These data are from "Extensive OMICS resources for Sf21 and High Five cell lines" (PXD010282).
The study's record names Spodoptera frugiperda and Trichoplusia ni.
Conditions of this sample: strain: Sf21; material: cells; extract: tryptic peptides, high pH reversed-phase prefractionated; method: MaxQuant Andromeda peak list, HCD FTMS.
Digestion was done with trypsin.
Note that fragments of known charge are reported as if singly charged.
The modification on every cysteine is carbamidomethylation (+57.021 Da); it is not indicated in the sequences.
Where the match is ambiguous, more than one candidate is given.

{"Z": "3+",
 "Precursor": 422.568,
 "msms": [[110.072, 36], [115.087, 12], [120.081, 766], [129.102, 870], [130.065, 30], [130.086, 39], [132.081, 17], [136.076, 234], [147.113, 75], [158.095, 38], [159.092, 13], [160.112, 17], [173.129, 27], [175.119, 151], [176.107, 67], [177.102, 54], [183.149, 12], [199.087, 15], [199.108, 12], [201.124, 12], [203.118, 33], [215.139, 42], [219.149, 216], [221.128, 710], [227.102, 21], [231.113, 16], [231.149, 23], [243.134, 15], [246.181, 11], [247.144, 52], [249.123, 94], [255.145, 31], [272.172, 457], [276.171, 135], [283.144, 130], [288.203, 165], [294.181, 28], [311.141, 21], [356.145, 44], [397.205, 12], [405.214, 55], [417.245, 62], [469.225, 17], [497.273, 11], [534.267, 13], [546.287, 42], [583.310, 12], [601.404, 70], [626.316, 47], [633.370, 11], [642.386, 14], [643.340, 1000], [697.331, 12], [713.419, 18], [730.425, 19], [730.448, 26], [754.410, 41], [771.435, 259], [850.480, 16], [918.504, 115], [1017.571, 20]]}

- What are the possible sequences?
  TFVFKPEELR
Confidence: 99%
Lower-ranked matches: none in contention

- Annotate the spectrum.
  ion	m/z
y5+	643.340
imm F	120.081
a2+	221.128
y6+	771.435
internal FV-CO	219.149
y2+	288.203
y1+	175.119
internal FK	276.171
y7+	918.504
b2+	249.123
y3+	417.245
internal FV	247.144
y5-NH3+	626.316
internal PEE	356.145
internal EL-CO	215.139
y4+	546.287
y6-NH3+	754.410
internal PE	227.102
y8+	1017.571
internal PEEL	469.225
b2-H2O+	231.113
internal EL	243.134
internal PE-CO	199.108